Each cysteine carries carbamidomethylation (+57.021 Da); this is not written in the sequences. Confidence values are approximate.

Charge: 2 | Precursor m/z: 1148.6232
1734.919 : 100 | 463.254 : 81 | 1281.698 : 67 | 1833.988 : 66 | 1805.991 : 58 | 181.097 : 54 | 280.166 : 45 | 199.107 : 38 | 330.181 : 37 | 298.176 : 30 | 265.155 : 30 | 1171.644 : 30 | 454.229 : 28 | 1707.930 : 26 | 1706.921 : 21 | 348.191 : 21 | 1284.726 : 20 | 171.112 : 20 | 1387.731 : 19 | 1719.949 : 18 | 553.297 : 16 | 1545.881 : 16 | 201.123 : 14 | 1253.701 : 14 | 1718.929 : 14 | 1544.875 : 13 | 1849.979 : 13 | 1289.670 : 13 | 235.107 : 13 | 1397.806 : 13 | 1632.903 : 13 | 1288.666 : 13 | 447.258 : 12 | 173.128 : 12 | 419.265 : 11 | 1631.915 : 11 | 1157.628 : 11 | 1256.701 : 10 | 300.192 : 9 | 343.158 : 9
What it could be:
1. FSIVMSSFLLRPLNEVPTVF - 0.99
Modified residues: none; Theoretical neutral mass: 2295.2337 Da; Mass error: -0.8 ppm; Share of listed intensity explained: 91%; Cleavages seen: 13 of 19; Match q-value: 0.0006; Cleavage: one end was not made by the enzyme; Order not shown by the fragments: F1-S2, P12-E15, P17-T18, V19-F20
Marked peaks:
265.155  y2
463.254  y4
1171.644  y10
1284.726  y11
1397.806  y12
1544.875  y13
1631.915  y14
1718.929  y15
1849.979  y16
235.107  b2
348.191  b3
447.258  b4
1281.698  b11
1734.919  b15
1833.988  b16
330.181  b3-H2O
419.265  a4
1253.701  a11
1706.921  a15
1805.991  a16
171.112  int PT-CO
173.128  int SI-CO
181.097  int PT-H2O
199.107  int PT
201.123  int SI
280.166  int VPT-H2O
298.176  int VPT
300.192  int SIV
343.158  int NEV
454.229  int PLNE
553.297  int PLNEV
1545.881  y13 13C
1707.930  a15 13C

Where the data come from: Organism(s): Drosophila melanogaster. Experimental condition: material: ovary; genotype: transgenic Zucchini-TurboID; treatment: bait: Zucchini-TurboID; extract: streptavidin-enriched biotinylated peptides. Digestion of the proteins employed trypsin. Recorded with HCD fragmentation (instrument: Orbitrap Eclipse).